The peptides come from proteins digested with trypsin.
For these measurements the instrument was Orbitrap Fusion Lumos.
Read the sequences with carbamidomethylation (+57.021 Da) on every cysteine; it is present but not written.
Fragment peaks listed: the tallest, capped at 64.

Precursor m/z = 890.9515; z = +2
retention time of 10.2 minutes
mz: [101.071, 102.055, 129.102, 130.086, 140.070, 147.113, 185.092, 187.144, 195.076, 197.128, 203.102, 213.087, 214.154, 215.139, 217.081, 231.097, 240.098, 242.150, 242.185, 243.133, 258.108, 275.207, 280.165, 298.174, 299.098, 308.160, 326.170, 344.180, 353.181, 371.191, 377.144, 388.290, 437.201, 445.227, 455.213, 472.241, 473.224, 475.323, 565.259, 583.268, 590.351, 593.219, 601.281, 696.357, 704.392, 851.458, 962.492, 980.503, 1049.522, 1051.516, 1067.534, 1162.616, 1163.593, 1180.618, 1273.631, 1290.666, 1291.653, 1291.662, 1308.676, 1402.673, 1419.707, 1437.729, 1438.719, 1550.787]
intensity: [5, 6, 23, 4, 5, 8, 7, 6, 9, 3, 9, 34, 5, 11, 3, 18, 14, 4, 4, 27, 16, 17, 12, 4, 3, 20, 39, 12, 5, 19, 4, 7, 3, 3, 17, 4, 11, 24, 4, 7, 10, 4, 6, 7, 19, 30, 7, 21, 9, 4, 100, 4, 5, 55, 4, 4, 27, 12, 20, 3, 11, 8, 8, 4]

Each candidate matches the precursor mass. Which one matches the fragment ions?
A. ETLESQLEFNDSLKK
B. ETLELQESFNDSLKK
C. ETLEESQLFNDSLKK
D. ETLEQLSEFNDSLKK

Option D: ETLEQLSEFNDSLKK. How many b and y ions match? 14 for A, 14 for B, 13 for C and 16 for D.

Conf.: almost certain, 99%
Annotation: 101.071: immonium Q; 102.055: a_1; 129.102: y_1-18; 130.086: y_1-17; 147.113: y_1; 187.144: TL-28 internal; 197.128: TL-18 internal; 203.102: a_2; 213.087: b_2-18; 214.154: QL-28 internal; 215.139: TL internal; 217.081: SE internal; 231.097: b_2; 240.098: EQ-18 internal; 242.150: QL internal; 242.185: LK internal; 243.133: LE internal; 258.108: EQ internal; 275.207: y_2; 326.170: b_3-18; 344.180: b_3; 353.181: LEQ-18 internal; 371.191: LEQ internal; 377.144: FND internal; 388.290: y_3; 445.227: a_4; 455.213: b_4-18; 472.241: TLEQ internal; 473.224: b_4; 475.323: y_4; 583.268: b_5-18; 590.351: y_5; 601.281: b_5; 696.357: b_6-18; 704.392: y_6; 851.458: y_7; 962.492: y_8-18; 980.503: y_8; 1049.522: y_9-18; 1067.534: y_9; 1162.616: y_10-18; 1163.593: y_10-17; 1180.618: y_10; 1290.666: y_11-18; 1291.653: y_11-17; 1308.676: y_11; 1419.707: y_12-18; 1437.729: y_12